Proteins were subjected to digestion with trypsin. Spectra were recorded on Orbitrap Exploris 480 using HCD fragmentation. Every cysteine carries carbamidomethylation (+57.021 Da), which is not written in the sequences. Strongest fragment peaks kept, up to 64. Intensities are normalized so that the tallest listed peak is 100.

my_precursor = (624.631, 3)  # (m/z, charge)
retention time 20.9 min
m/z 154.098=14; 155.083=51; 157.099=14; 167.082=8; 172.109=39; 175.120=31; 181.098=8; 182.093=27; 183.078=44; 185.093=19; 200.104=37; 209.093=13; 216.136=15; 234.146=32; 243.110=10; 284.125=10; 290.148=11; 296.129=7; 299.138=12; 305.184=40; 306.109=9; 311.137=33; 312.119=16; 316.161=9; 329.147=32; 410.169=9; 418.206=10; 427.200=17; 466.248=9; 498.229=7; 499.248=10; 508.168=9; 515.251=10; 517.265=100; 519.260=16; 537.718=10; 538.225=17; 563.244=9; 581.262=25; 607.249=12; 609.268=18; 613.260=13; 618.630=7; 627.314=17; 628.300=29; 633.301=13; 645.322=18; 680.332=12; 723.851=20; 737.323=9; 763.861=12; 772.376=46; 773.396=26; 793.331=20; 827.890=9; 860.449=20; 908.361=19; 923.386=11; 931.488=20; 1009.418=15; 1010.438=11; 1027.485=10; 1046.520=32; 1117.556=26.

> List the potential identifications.
#1 QAEPSNQADASKQPDASK (firm, 99%)

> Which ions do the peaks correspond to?
int. PS-CO 157.099, int. PS-H2O 167.082, a2 172.109, b2-H2O 182.093, b2-NH3 183.078, int. PS 185.093, b2 200.104, y2-H2O 216.136, y2 234.146, int. NQ 243.110, int. PDA 284.125, int. PSN 299.138, y3 305.184, b3-H2O 311.137, b3-NH3 312.119, b3 329.147, int. PSNQ 427.200, y9 2+ 466.248, y10-NH3 2+ 515.251, y5 517.265, b6-H2O 609.268, int. PSNQAD 613.260, p-H2O 3+ 618.630, y6-H2O 627.314, y6-NH3 628.300, y6 645.322, y13 2+ 680.332, y14 2+ 723.851, b7-H2O 737.323, y15-NH3 2+ 763.861, y15 2+ 772.376, y16-H2O 2+ 827.890, y8 860.449, b9-H2O 923.386, y9 931.488, y10 1046.520, y11 1117.556

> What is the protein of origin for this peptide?
Uncharacterized protein (101744109, A0A8R1WIC9), residues 412 to 429.

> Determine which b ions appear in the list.
b2 and b3.

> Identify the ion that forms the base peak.
What appears at m/z 517.265 is y5, namely the last 5 residues (PDASK), charge 1+.